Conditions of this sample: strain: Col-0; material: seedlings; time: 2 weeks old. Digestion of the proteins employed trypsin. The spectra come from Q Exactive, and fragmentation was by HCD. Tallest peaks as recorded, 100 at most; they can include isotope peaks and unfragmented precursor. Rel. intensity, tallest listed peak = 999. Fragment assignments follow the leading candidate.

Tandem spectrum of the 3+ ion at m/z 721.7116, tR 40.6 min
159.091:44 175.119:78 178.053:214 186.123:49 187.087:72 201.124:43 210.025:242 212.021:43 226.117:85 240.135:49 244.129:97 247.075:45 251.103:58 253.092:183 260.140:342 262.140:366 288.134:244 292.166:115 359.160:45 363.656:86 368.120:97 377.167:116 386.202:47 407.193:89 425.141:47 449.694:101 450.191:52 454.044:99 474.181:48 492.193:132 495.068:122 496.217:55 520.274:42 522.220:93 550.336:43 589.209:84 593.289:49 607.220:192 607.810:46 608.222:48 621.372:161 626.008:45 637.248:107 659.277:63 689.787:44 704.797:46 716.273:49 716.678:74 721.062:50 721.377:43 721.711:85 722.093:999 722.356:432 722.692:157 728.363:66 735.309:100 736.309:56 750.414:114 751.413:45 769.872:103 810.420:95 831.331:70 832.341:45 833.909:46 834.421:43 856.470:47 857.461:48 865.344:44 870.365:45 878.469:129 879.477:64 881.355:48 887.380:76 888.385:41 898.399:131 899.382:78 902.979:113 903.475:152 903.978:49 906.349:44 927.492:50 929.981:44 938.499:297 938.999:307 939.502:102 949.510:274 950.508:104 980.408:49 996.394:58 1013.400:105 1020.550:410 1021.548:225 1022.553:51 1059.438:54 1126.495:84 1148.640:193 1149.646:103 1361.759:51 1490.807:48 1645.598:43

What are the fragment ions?
159.091 (imm. W); 175.119 (y1+); 260.140 (a2+); 288.134 (b2+); 386.202 (int AGKE); 550.336 (y4+); 607.810 (b11++); 621.372 (y5+); 721.711 (p+++); 750.414 (y6+); 751.413 (y6+ isotope); 810.420 (y14++); 878.469 (y7+); 879.477 (y7+ isotope); 898.399 (b8-H2O+); 899.382 (b8-NH3+); 902.979 (y16++); 903.475 (y16++ isotope); 903.978 (y16++ 2nd isotope); 929.981 (y17-NH3++); 938.499 (y17++); 938.999 (y17++ isotope); 939.502 (y17++ 2nd isotope); 949.510 (y8+); 950.508 (y8+ isotope); 1020.550 (y9+); 1021.548 (y9+ isotope); 1022.553 (y9+ 2nd isotope); 1148.640 (y10+); 1149.646 (y10+ isotope); 1361.759 (y12+); 1490.807 (y13+)

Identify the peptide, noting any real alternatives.
* TWAGKEENVKAAQEALYVR (secure)

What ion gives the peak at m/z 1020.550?
Ion: y9+. m/z: 1020.550. Corresponds to the last 9 residues (AAQEALYVR), charge 1+.

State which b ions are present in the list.
b2 and b11.

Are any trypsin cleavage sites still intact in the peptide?
2: after K5 and K10.

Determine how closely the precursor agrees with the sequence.
Error +0.4 ppm vs. calculated m/z 721.7113.